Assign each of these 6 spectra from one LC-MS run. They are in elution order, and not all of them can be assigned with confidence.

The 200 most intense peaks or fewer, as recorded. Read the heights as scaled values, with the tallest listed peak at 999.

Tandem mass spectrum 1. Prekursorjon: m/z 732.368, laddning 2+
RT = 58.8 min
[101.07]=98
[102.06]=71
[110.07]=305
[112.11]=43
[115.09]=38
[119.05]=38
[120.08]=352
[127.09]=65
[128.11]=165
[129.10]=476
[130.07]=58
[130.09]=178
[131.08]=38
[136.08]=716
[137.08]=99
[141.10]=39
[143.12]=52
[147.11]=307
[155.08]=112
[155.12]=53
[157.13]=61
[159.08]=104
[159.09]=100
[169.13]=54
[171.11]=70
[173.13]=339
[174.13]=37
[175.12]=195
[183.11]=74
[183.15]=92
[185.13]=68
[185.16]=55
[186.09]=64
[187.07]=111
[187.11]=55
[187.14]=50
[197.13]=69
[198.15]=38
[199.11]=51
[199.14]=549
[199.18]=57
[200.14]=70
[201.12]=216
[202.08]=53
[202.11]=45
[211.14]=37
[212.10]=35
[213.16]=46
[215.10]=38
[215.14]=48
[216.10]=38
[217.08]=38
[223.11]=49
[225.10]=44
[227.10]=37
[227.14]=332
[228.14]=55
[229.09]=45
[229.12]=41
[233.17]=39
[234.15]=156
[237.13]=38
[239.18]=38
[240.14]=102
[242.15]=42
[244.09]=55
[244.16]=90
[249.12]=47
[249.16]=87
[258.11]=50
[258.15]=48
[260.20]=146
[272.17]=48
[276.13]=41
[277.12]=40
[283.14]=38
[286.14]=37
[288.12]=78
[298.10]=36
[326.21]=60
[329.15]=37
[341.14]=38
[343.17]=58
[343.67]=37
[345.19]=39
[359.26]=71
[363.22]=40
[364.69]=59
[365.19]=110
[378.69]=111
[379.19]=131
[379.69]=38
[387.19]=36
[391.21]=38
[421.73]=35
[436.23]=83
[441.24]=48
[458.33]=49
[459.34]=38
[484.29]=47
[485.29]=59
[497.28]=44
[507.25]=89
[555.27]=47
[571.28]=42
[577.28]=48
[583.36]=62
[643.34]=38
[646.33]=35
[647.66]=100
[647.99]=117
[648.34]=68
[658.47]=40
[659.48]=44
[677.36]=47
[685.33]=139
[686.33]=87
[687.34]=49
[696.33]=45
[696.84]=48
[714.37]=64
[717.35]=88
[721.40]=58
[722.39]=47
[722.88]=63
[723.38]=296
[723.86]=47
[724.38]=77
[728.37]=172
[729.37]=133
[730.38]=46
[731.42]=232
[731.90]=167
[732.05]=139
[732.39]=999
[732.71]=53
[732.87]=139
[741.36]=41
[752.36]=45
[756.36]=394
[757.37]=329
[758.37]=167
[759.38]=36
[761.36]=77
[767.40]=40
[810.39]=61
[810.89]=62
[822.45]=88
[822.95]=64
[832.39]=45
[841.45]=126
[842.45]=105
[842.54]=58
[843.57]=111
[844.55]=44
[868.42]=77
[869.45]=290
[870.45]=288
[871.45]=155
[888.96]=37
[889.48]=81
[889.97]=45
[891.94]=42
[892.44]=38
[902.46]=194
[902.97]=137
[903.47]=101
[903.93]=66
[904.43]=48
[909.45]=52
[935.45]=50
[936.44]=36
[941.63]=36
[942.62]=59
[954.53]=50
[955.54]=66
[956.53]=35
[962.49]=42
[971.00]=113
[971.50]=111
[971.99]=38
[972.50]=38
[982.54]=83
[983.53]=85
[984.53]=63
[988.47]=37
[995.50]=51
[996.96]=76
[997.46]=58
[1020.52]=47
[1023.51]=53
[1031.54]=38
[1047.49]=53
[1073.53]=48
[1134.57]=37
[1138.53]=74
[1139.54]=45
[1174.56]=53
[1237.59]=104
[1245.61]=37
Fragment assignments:
102.06: E immonium
110.07: H immonium
129.10: y1-H2O
130.09: y1-NH3
147.11: y1
159.09: W immonium
199.14: a2
227.14: b2
326.21: b3
329.15: internal-VDN
341.14: internal-PEN
441.24: b4
497.28: y4
555.27: b5
577.28: internal-PENHV
723.38: y6
723.86: precursor-NH3^2+
724.38: y6 M+1
741.36: b6
909.45: y7
1023.51: y8
1138.53: y9
1237.59: y10
Assignment: [Delta:H(2)C(2)]-SIVDNWPENHVK
Confidence in the match: likely

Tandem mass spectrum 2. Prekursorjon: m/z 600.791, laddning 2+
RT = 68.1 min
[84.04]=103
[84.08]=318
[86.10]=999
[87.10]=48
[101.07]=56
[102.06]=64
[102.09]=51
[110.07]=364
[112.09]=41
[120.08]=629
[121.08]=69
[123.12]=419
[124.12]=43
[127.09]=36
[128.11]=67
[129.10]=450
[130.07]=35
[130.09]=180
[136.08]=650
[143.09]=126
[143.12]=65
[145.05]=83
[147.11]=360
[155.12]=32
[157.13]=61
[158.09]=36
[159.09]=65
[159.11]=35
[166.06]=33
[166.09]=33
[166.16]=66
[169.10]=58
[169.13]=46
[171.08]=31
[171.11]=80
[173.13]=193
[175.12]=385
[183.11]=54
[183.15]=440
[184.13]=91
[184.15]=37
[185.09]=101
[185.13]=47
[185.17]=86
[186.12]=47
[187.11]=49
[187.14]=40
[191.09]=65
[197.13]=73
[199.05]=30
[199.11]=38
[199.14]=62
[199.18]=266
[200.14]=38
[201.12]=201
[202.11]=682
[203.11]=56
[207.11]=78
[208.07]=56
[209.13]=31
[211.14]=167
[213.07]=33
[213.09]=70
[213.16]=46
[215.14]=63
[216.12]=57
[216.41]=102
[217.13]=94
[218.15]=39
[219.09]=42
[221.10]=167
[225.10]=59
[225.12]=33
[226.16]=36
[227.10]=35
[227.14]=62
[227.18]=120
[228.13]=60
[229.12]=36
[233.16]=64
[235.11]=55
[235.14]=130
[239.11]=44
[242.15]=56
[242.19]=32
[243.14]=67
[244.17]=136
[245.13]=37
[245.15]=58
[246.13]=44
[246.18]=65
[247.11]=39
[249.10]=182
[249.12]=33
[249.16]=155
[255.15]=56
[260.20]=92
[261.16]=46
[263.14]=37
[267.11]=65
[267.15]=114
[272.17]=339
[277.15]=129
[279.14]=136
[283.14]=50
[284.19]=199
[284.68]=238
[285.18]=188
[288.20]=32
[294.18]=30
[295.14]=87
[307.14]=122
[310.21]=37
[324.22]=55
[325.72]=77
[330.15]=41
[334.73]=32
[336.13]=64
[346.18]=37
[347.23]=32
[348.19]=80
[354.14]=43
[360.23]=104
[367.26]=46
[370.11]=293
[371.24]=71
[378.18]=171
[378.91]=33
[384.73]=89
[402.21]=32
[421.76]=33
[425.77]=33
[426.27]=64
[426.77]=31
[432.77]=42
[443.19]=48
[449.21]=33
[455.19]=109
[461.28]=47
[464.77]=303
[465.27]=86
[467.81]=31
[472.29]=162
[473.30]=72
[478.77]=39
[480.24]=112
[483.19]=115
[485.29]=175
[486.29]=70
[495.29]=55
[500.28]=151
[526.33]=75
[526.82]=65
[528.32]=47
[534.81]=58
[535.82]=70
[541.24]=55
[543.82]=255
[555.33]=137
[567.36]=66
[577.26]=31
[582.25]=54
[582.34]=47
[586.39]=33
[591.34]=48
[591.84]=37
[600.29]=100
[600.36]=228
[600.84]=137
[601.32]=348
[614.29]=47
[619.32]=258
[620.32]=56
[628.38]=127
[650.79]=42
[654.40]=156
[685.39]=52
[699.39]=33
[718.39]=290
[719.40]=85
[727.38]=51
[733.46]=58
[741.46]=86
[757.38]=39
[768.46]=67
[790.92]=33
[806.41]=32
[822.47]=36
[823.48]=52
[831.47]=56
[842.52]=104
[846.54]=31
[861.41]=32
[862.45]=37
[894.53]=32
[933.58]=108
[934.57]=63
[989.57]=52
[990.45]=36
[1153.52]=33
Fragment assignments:
84.04: E-H2O immonium
86.10: L/I immonium
87.10: L/I immonium M+1
102.06: E immonium
112.09: R-NH3 immonium
158.09: y1-NH3
175.12: y1
255.15: y2-NH3
272.17: y2
310.21: internal-PIV
370.11: b3
371.24: y3
432.77: y8-CH4SO^2+
455.19: a4
464.77: y8^2+
465.27: y8^2+ M+1
472.29: y4
483.19: b4
555.33: y5-CH4SO
582.25: b5
619.32: y5
620.32: y5 M+1
718.39: y6
831.47: y7
Assignment: C[Pyro-carbamidomethyl]EPIVM[Oxidation]TVPR
Confidence in the match: likely

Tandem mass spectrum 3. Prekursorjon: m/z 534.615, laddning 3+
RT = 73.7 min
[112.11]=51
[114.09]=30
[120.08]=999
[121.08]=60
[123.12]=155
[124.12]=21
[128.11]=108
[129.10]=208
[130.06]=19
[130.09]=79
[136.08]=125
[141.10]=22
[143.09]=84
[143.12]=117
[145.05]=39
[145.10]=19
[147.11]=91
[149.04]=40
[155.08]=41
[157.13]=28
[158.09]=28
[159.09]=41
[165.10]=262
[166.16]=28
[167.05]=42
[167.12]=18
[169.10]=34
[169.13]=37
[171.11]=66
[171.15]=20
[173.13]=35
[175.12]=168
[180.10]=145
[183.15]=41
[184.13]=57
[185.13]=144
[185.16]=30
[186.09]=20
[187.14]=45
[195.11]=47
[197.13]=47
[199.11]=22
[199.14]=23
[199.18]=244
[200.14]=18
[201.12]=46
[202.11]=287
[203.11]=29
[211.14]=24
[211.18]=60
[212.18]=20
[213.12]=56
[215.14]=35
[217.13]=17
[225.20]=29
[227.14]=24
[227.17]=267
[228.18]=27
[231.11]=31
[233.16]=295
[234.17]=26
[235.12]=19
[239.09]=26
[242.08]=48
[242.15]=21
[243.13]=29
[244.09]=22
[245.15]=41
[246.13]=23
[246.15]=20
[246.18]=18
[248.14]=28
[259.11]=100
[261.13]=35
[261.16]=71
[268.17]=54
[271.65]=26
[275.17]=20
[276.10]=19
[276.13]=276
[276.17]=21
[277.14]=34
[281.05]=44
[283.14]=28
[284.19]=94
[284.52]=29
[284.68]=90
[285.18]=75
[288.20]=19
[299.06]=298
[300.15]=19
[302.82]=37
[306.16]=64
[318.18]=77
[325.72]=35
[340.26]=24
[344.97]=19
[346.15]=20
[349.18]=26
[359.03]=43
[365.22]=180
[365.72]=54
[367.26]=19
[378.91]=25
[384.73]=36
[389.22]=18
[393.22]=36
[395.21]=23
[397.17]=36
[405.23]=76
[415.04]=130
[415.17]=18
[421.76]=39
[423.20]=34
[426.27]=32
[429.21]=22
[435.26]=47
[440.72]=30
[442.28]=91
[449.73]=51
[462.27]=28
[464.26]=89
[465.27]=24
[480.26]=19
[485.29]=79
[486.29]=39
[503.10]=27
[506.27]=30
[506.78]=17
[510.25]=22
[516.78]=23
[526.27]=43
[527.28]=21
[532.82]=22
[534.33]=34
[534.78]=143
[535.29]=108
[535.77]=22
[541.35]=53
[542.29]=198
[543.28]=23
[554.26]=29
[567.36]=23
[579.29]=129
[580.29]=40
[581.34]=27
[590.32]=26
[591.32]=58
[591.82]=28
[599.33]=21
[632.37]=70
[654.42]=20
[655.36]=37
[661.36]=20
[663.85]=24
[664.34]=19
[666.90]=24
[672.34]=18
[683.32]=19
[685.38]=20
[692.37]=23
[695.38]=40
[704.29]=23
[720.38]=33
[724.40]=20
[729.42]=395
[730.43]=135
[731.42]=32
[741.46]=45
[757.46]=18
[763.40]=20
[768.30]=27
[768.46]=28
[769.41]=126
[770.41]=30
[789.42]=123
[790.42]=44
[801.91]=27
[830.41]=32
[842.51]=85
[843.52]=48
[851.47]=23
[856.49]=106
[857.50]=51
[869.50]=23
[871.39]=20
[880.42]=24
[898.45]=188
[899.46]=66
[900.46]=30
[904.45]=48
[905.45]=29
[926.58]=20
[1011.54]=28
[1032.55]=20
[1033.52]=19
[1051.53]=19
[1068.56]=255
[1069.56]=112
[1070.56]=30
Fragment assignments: no ion series assigned
Assignment: no peptide assigned

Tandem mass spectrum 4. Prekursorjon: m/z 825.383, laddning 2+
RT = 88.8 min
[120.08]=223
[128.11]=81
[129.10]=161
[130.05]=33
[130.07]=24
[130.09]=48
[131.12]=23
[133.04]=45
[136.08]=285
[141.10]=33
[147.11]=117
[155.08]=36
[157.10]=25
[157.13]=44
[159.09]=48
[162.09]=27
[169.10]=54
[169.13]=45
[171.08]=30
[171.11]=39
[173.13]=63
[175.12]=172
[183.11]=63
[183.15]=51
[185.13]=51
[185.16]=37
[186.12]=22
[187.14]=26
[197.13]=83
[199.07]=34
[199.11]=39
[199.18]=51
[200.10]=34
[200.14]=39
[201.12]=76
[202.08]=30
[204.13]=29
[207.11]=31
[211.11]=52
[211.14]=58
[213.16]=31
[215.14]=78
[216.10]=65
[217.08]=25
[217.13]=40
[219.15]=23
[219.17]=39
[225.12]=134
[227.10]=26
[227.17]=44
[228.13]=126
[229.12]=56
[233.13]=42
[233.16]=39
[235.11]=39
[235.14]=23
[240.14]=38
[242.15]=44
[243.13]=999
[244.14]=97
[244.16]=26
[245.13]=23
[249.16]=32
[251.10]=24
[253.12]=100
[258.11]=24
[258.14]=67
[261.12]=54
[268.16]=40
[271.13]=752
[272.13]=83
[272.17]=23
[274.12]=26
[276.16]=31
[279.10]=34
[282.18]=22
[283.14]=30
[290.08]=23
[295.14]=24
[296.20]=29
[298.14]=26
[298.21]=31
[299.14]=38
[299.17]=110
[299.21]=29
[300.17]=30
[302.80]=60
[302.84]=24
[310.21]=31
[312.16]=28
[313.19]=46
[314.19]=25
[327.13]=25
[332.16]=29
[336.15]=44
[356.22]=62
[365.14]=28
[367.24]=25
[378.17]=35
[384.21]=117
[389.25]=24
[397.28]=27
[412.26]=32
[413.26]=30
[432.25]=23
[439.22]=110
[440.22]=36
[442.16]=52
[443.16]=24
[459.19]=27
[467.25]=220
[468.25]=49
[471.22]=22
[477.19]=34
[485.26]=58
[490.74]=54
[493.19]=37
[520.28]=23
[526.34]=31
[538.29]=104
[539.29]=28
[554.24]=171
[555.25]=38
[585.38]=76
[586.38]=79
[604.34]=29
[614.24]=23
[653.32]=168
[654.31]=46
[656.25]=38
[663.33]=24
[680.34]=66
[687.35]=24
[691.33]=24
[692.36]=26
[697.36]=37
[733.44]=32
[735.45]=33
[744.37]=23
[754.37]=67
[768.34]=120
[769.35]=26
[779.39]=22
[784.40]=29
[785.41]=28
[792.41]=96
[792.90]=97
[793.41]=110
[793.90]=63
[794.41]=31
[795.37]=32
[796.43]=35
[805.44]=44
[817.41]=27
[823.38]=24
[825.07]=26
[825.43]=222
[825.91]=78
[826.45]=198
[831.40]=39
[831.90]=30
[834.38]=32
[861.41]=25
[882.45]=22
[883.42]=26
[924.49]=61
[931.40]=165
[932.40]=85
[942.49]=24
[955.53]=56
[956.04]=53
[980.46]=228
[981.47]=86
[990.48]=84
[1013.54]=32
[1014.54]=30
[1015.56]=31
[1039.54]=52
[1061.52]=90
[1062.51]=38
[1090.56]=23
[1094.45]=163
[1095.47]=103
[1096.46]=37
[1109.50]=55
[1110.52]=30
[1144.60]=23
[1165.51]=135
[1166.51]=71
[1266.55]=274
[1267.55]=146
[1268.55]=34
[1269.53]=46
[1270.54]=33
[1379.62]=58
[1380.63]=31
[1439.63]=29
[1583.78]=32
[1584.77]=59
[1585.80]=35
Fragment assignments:
129.10: y1-H2O
130.05: a1
130.09: y1-NH3
136.08: Y immonium
147.11: y1
187.14: internal-LT-CO
197.13: internal-LT-H2O
199.18: internal-LL-CO
207.11: internal-AY-CO
215.14: internal-LT
227.17: internal-LL
235.11: internal-AY
243.13: a2
244.14: a2 M+1
251.10: internal-YD-CO
253.12: b2-H2O
258.14: y2-H2O
271.13: b2
272.13: b2 M+1
276.16: y2
279.10: internal-YD
299.14: internal-YY-CO
327.13: internal-YY
336.15: internal-TAY
356.22: a3
378.17: internal-YDV
384.21: b3
439.22: y3
440.22: y3 M+1
442.16: internal-YYD
443.16: internal-YYD M+1
467.25: b4-H2O
468.25: b4-H2O M+1
485.26: b4
493.19: internal-YDVD
538.29: b5-H2O
539.29: b5-H2O M+1
554.24: y4
555.25: y4 M+1
653.32: y5
768.34: y6
931.40: y7
932.40: y7 M+1
1094.45: y8
1165.51: y9
1166.51: y9 M+1
1266.55: y10
1267.55: y10 M+1
1268.55: y10 M+2
1379.62: y11
1380.63: y11 M+1
Assignment: [Acetyl]-DLLTAYYDVDYEK
Confidence in the match: likely

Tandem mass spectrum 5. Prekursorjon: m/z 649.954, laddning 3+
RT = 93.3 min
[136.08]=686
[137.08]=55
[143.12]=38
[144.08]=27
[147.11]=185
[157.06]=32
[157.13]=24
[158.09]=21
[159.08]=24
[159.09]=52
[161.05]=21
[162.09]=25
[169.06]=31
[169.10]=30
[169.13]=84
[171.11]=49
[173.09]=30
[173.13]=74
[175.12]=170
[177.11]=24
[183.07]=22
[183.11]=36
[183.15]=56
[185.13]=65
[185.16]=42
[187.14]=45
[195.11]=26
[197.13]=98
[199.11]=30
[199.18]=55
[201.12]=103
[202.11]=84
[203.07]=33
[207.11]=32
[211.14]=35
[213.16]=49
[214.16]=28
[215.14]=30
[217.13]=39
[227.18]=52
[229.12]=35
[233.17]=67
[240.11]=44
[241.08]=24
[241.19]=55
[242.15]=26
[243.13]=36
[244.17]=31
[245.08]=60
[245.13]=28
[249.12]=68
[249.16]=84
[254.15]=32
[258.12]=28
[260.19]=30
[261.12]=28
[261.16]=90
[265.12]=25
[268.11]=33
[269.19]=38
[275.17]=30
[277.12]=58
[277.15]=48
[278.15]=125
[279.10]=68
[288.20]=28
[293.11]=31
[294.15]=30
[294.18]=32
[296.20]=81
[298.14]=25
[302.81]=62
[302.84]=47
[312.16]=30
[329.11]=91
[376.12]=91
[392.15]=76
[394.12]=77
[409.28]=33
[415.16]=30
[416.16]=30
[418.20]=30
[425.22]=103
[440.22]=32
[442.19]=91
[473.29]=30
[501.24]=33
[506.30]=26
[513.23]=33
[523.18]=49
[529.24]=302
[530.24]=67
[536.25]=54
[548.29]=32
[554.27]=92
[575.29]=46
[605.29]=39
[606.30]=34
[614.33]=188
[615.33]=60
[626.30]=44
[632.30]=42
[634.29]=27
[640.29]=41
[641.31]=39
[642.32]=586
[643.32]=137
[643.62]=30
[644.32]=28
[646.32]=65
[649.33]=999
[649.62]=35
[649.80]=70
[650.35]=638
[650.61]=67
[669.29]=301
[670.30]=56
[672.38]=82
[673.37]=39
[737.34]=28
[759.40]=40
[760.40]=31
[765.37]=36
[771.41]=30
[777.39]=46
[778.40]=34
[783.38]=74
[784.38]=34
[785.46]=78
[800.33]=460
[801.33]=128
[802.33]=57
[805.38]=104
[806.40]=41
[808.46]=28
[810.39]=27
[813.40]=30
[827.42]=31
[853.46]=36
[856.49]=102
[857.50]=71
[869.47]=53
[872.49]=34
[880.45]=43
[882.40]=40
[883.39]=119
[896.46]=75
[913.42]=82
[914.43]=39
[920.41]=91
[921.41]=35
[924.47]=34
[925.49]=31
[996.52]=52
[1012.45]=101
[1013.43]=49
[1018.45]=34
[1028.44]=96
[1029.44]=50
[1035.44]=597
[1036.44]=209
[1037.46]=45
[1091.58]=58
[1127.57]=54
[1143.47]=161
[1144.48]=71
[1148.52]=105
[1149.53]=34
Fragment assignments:
136.08: Y immonium
137.08: Y immonium M+1
147.11: y1
201.12: internal-DL-CO
214.16: internal-QL-CO
229.12: internal-DL
242.15: internal-QL
245.08: internal-DE
249.12: internal-EF-CO
249.16: internal-LY-CO
261.12: y2-NH3
265.12: b4^2+
277.12: internal-EF
277.15: internal-LY
278.15: y2
279.10: internal-YD
376.12: internal-MDE
392.15: internal-DEF
394.12: internal-YDD
425.22: y3
523.18: internal-MDEF
529.24: b4
530.24: b4 M+1
536.25: y4-H2O
554.27: y4
614.33: a5
615.33: a5 M+1
640.29: b10^2+
642.32: b5
643.32: b5 M+1
644.32: b5 M+2
669.29: y5
670.30: y5 M+1
800.33: y6
801.33: y6 M+1
805.38: b6
913.42: y7
914.43: y7 M+1
920.41: b7
921.41: b7 M+1
1028.44: y8
1029.44: y8 M+1
1035.44: b8
1036.44: b8 M+1
1143.47: y9
1144.48: y9 M+1
1148.52: b9
1149.53: b9 M+1
Assignment: [Acetyl]-DRSQLYDDLMDEFMK
Confidence in the match: possible

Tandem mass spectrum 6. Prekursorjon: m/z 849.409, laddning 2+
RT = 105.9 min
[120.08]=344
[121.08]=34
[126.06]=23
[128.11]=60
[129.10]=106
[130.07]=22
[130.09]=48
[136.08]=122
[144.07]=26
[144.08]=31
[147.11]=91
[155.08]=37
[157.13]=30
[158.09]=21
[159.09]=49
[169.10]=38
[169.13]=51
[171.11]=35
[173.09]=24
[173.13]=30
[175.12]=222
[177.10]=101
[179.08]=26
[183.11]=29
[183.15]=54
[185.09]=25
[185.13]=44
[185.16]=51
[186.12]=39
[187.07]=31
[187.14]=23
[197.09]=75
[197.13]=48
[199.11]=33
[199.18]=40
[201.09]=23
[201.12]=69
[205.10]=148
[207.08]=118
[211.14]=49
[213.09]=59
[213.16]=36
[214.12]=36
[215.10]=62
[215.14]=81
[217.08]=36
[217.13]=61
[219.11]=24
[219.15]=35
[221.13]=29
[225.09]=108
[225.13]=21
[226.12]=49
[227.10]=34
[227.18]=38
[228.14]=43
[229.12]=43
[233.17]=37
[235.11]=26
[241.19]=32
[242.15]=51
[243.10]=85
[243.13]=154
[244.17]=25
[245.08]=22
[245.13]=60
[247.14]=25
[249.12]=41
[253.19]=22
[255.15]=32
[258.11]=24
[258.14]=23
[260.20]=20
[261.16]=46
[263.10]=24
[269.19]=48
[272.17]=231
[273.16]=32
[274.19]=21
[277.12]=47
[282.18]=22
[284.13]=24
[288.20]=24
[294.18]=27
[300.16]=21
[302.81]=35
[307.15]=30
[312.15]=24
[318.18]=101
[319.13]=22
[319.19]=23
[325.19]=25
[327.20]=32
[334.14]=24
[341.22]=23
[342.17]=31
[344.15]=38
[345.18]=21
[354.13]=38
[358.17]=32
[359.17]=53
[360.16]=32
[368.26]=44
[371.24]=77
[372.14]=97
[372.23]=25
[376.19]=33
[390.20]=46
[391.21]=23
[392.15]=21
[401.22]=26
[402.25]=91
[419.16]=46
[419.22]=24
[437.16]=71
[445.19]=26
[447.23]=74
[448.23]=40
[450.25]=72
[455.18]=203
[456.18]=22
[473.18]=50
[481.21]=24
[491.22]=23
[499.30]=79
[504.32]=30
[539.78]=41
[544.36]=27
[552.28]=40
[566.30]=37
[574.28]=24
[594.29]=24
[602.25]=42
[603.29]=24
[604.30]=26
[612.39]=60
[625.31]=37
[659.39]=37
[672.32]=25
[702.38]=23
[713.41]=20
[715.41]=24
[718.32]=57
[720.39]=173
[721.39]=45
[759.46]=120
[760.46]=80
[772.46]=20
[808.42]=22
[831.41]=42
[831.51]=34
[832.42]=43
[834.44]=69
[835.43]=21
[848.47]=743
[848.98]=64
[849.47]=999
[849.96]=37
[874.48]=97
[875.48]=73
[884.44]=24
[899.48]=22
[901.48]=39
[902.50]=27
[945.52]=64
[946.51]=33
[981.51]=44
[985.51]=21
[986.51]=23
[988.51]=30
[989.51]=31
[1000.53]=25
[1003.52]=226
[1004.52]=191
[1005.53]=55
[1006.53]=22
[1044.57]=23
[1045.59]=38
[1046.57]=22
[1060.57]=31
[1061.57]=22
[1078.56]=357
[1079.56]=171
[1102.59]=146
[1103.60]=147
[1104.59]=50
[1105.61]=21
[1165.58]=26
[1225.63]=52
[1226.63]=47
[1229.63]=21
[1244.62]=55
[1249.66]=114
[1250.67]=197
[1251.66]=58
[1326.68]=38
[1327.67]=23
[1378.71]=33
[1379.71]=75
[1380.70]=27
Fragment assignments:
120.08: F immonium
121.08: F immonium M+1
129.10: y1-H2O
130.09: y1-NH3
144.07: a1
147.11: y1
215.10: a2
225.09: b2-H2O
243.10: b2
344.15: a3
354.13: b3-H2O
359.17: internal-PFN
360.16: internal-PFD
372.14: b3
376.19: internal-FDL
445.19: a4
455.18: b4-H2O
456.18: b4-H2O M+1
473.18: b4
539.78: y9^2+
602.25: b5-H2O
603.29: internal-PFNPF
604.30: y10-H2O^2+
702.38: y6-H2O
718.32: internal-PFNPFD
720.39: y6
721.39: y6 M+1
834.44: y7
981.51: y8
1060.57: y9-H2O
1061.57: y9-H2O M+1
1078.56: y9
1079.56: y9 M+1
1225.63: y10
1226.63: y10 M+1
1326.68: y11
Assignment: [Acetyl]-EAETFPFNPFDLTK
Confidence in the match: likely

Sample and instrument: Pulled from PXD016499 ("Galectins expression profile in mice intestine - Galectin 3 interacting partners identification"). Derived from Mus musculus. Experimental condition: strain: C57BL/6; material: jejunum enterocytes. The protein sample was treated with trypsin for digestion. Fragmentation used: HCD.